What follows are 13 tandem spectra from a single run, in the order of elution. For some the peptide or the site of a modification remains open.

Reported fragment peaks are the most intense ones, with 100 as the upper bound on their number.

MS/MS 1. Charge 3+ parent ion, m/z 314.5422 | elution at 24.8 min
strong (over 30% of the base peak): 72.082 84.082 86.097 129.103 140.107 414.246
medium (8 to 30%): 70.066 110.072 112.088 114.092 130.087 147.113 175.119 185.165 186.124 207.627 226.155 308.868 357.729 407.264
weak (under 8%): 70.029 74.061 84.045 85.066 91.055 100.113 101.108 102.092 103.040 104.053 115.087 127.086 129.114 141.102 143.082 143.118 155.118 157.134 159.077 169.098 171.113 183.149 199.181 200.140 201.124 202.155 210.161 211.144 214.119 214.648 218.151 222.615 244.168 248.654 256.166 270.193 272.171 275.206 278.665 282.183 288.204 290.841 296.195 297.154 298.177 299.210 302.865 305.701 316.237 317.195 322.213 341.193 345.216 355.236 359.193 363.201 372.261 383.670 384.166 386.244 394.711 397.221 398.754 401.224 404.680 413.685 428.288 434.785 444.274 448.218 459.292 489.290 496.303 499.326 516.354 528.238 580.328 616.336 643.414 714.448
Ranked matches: unassigned
Observed mass: 940.605 Da

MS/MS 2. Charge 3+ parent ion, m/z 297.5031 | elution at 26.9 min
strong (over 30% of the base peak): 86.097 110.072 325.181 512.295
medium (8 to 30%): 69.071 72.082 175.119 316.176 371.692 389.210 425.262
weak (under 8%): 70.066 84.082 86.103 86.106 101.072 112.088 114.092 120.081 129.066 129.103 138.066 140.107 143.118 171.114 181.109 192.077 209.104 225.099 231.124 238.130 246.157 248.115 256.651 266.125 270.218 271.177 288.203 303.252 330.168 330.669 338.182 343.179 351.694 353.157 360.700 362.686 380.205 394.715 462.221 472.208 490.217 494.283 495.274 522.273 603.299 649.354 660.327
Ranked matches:
1. IGAHSHIR, 99%
Molecular formula: C38H63N15O10
Calculated monoisotopic mass: 889.4882 Da
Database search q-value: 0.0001
Species: Homo sapiens
Observed mass: 889.487 Da
Ions assigned: immonium L/I at 86.10 | GA-CO internal at 101.07 | immonium H at 110.07 | immonium R-NH3 at 112.09 | GA internal at 129.07 | a2+ at 143.12 | b2+ at 171.11 | y1+ at 175.12 | AH-CO internal at 181.11 | AH internal at 209.10 | HS internal at 225.10 | y4++ at 256.65 | GAH internal at 266.13 | y2-NH3+ at 271.18 | y2+ at 288.20 | y5-H2O++ at 316.18 | y5++ at 325.18 | SHI internal at 338.18 | y6-H2O++ at 351.69 | GAHS internal at 353.16 | y6++ at 360.70 | y7-H2O++ at 380.21 | y7++ at 389.21 | y3+ at 425.26 | y4-H2O+ at 494.28 | y4-NH3+ at 495.27 | y4+ at 512.30 | b6+ at 603.30 | y5+ at 649.35

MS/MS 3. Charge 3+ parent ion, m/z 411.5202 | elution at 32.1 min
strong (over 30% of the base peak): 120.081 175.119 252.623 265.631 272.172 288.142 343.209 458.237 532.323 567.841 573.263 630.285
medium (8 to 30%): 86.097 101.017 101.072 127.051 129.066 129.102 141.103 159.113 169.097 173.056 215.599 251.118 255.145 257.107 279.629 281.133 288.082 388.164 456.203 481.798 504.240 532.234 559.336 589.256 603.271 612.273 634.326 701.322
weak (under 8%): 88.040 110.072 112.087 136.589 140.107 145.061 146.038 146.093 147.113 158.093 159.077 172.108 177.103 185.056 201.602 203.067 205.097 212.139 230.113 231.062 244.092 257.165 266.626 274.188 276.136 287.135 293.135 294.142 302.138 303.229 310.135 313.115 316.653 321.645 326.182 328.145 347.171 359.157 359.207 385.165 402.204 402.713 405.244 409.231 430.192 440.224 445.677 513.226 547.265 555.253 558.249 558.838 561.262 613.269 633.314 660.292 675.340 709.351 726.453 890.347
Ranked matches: no peptide assigned
Observed mass: 1231.539 Da

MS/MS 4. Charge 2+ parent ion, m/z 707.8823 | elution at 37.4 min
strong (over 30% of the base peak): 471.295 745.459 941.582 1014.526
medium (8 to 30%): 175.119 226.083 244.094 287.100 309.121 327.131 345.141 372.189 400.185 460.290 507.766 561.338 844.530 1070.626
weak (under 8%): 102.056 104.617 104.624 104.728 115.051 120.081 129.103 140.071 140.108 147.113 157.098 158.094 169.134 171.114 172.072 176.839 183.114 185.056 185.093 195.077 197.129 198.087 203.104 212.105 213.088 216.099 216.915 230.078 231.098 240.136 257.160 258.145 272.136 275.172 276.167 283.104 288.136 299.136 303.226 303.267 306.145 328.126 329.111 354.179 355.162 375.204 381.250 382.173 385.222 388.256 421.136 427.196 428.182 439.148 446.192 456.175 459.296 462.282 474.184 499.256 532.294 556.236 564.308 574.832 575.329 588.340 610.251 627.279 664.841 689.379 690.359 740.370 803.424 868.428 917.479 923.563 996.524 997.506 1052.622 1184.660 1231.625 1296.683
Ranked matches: no confident match
Observed mass: 1413.750 Da
Part of the spectrum fits: GGGDLPNSQEALQK/2 at m/z 707.35, with b2+ at 115.05 | y1+ at 147.11 | b3+ at 172.07 | y2+ at 275.17 | b4+ at 287.10 | y3+ at 388.26 | b5+ at 400.19 | y4+ at 459.30 | y7+ at 803.42 | y9+ at 1014.53

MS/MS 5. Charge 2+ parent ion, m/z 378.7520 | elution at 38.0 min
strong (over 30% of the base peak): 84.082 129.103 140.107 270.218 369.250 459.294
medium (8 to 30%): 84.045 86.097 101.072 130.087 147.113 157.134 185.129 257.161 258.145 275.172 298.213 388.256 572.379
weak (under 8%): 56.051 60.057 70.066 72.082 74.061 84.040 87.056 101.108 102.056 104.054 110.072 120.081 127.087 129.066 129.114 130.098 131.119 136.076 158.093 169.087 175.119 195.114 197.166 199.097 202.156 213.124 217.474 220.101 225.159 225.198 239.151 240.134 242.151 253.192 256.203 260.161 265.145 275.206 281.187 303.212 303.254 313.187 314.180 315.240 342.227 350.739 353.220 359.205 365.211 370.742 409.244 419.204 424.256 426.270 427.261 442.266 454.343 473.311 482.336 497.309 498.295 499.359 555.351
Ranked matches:
1. AIIALQK, 80%
Observed mass: 755.489 Da
Ions assigned: immonium Q-NH3 at 84.05 | immonium K-NH3 at 84.08 | immonium L/I at 86.10 | immonium Q at 101.07 | immonium K at 101.11 | y1-H2O+ at 129.10 | y1-NH3+ at 130.09 | y1+ at 147.11 | a2+ at 157.13 | b2+ at 185.13 | LQ internal at 242.15 | y2-H2O+ at 257.16 | y2-NH3+ at 258.15 | a3+ at 270.22 | y2+ at 275.17 | b3+ at 298.21 | ALQ internal at 313.19 | b4+ at 369.25 | y3+ at 388.26 | IALQ internal at 426.27 | y4-NH3+ at 442.27 | a5+ at 454.34 | y4+ at 459.29 | b5+ at 482.34 | y5-NH3+ at 555.35 | y5+ at 572.38

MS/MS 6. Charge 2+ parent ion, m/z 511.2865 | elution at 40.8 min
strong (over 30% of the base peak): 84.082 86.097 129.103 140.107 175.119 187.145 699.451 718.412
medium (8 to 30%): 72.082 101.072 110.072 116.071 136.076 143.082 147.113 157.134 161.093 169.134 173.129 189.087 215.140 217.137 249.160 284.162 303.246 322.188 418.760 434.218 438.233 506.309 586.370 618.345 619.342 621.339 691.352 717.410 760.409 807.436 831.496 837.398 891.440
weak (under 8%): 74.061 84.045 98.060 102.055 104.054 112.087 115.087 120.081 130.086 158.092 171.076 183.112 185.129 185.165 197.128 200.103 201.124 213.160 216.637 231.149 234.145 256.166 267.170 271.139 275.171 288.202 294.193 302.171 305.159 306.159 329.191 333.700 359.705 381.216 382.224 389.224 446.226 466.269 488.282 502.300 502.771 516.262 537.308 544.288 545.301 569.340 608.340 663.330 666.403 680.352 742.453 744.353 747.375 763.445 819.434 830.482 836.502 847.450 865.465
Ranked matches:
1. TIAQAVYGAK, 75%
Observed mass: 1020.558 Da
Ions assigned: immonium V at 72.08 | a1+ at 74.06 | immonium Q-NH3 at 84.05 | immonium K-NH3 at 84.08 | immonium L/I at 86.10 | immonium Q at 101.07 | y1-H2O+ at 129.10 | y1-NH3+ at 130.09 | immonium Y at 136.08 | y1+ at 147.11 | a2+ at 187.15 | b2-H2O+ at 197.13 | y2-NH3+ at 201.12 | b2+ at 215.14 | AQA internal at 271.14 | y3+ at 275.17 | y4+ at 438.23 | precursor-NH3++ at 502.77 | y5+ at 537.31 | y6+ at 608.34 | y8+ at 807.44

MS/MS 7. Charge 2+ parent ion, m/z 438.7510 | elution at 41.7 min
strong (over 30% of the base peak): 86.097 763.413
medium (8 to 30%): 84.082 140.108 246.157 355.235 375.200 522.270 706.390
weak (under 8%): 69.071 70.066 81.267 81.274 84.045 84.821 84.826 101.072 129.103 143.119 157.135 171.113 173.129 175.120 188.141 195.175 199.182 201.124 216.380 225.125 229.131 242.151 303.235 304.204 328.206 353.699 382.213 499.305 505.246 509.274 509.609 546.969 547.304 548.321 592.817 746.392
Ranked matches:
1. LQLEFAR, 55%
Observed mass: 875.487 Da
Ions assigned: immonium E-H2O at 84.05 | immonium L/I at 86.10 | immonium Q at 101.07 | y1+ at 175.12 | b2-NH3+ at 225.13 | y2-NH3+ at 229.13 | b2+ at 242.15 | y2+ at 246.16 | b3+ at 355.24 | y6++ at 382.21 | y4-NH3+ at 505.25 | y4+ at 522.27 | y6-NH3+ at 746.39 | y6+ at 763.41

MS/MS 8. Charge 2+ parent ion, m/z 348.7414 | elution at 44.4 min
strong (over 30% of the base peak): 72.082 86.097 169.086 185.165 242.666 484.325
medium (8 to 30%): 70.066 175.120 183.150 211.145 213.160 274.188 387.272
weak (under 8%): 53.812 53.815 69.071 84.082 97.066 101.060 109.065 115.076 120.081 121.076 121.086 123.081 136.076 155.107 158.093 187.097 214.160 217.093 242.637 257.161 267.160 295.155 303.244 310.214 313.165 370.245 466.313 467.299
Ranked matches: unassigned
Observed mass: 695.468 Da

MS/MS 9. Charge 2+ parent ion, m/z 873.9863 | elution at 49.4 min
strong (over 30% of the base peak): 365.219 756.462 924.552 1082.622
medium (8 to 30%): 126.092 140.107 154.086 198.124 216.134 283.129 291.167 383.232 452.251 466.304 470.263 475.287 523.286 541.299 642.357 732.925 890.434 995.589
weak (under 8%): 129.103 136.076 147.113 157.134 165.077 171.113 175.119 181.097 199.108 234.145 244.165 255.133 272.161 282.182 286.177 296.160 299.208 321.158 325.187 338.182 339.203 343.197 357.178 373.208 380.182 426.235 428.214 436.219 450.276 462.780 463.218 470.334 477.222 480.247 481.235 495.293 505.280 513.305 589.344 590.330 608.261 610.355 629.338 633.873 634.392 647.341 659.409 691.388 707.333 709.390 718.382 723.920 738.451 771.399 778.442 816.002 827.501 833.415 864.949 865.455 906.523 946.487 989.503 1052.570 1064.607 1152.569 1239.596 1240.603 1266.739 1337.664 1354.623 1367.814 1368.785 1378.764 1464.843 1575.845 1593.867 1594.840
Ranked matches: no confident match
Observed mass: 1745.958 Da

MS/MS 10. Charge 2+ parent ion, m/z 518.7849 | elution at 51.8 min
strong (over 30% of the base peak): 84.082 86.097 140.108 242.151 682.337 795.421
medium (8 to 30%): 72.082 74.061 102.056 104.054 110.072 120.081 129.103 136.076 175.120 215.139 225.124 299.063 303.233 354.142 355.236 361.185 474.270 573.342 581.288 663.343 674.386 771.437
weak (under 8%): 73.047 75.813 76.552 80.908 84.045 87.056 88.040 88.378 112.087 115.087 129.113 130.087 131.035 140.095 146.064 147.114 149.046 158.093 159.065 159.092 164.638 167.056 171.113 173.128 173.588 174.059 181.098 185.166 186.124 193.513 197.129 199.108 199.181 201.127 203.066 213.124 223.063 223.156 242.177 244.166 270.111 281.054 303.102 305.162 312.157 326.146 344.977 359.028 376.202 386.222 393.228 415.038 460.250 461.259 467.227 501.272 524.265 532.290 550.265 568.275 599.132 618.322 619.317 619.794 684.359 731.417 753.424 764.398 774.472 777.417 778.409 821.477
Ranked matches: none found
Observed mass: 1035.555 Da

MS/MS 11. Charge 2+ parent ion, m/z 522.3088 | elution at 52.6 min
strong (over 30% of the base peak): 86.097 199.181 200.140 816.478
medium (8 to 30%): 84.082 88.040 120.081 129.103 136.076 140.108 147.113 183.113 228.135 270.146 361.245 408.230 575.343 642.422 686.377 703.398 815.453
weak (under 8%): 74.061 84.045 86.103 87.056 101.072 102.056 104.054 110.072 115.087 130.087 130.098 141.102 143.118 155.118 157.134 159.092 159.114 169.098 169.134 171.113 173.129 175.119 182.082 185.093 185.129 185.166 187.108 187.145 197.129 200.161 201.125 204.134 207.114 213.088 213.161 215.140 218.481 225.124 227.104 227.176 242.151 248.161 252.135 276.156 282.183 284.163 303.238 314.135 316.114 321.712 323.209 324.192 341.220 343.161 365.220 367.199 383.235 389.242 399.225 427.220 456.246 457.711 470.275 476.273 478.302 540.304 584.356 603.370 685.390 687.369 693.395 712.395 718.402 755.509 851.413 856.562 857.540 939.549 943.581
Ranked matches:
1. NLLQVDLTK, 98%
Molecular formula: C46H82N12O15
Calculated monoisotopic mass: 1042.6023 Da
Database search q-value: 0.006
Observed mass: 1042.603 Da
Ions assigned: immonium T at 74.06 | immonium Q-NH3 at 84.05 | immonium K-NH3 at 84.08 | immonium L/I at 86.10 | a1+ at 87.06 | immonium D at 88.04 | immonium Q at 101.07 | y1-H2O+ at 129.10 | y1-NH3+ at 130.09 | y1+ at 147.11 | LT-CO internal at 187.15 | LT-H2O internal at 197.13 | LL-CO internal at 199.18 | a2+ at 200.14 | LT internal at 215.14 | LL internal at 227.18 | b2+ at 228.14 | LQ internal at 242.15 | y2+ at 248.16 | b3-H2O+ at 323.21 | b3-NH3+ at 324.19 | b3+ at 341.22 | QVD internal at 343.16 | y3+ at 361.25 | LQVD internal at 456.25 | y4+ at 476.27 | y5+ at 575.34 | y6-H2O+ at 685.39 | y6-NH3+ at 686.38 | y6+ at 703.40 | y7+ at 816.48

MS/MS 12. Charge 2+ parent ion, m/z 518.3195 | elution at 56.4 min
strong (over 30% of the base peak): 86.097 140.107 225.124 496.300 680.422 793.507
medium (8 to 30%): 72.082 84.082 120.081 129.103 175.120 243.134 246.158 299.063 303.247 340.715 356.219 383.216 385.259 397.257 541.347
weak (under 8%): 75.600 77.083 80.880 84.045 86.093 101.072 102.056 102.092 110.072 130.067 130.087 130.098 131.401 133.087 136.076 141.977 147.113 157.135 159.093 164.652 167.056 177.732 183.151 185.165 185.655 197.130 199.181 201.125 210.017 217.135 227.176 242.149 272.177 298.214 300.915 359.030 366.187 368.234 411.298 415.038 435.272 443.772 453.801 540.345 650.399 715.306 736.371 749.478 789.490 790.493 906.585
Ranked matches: unassigned
Observed mass: 1034.624 Da

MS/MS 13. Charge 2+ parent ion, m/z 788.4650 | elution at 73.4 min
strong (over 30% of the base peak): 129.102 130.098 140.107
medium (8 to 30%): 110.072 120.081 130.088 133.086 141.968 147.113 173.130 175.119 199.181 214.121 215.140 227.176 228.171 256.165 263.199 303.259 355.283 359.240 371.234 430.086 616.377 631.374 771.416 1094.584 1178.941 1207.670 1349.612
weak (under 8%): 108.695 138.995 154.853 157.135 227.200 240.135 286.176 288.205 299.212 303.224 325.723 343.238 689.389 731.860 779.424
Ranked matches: unassigned
Observed mass: 1574.915 Da

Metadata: This one is from Homo sapiens. The sample: strain: U2OS; material: cells (histone gel bands from total extract). Proteins were cut into peptides with trypsin. Acquired on Q Exactive HF with HCD.